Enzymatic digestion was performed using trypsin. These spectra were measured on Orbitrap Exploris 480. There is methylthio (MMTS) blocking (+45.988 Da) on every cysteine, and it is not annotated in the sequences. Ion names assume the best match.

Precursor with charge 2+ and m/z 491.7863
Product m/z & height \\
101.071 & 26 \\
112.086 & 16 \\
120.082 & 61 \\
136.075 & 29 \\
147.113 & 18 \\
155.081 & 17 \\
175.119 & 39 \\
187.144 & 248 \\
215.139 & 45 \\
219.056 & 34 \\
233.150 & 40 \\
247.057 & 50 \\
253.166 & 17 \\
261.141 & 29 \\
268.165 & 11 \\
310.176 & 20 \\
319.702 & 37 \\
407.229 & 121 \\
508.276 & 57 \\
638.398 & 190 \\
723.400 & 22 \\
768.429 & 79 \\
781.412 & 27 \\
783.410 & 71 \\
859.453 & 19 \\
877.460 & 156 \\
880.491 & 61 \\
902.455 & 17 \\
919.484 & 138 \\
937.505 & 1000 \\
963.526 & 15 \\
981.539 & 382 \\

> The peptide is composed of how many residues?
8 residues.

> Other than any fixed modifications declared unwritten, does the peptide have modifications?
No, there is none to report.

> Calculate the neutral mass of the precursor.
Mass (neutral) 981.558 Da, computed as (m/z − 1.00728) × 2.

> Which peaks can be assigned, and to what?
{"y1": 147.113, "y2": 310.176, "y3": 407.229, "y4": 508.276, "y6": 768.429, "b2": 215.139, "a2": 187.144, "imm. F": 120.082, "imm. Y": 136.075}

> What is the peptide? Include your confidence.
TLFITPYK (prob. 0.99)